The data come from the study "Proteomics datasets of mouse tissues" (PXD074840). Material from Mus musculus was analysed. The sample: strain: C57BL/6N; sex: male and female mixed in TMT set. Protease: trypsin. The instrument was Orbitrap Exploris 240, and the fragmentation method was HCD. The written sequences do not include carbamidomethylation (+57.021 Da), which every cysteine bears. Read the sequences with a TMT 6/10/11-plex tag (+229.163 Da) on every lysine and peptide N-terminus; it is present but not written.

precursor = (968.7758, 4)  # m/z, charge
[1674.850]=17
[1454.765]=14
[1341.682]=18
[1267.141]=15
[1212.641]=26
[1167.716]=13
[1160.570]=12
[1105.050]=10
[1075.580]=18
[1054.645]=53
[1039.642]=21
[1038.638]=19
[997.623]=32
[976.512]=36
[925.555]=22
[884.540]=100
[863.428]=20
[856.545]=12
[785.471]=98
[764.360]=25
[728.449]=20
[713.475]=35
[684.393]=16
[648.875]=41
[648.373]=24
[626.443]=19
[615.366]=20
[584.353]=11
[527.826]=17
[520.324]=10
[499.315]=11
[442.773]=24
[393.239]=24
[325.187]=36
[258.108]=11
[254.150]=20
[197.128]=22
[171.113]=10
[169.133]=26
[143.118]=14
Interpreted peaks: {"b7": 884.540, "b6": 785.471, "b9": 1054.645, "y8": 976.512, "int. PVQ": 325.187, "b8": 997.623, "int. PV-CO": 169.133, "y10": 1212.641, "y6": 764.360, "int. PV": 197.128, "b5": 728.449, "b4": 615.366, "y7": 863.428, "y11": 1341.682, "y9": 1075.580, "y14": 1674.850, "y23 2+": 1267.141, "y12": 1454.765, "int. LG-CO": 143.118, "a7": 856.545, "y21-NH3 2+": 1160.570, "int. LG": 171.113, "y20 2+": 1105.050}
Peptide: QLGSLGVLGITAPVQYGGSGLGYLEHVLVMEEISR (confidence 0.99)
Monoisotopic mass: 3871.0757 Da | Share of listed intensity explained: 66% | From protein: Isovaleryl-CoA dehydrogenase, mitochondrial (Ivd, Q9JHI5) | Organism: Mus musculus | Neutral mass: 3871.074 Da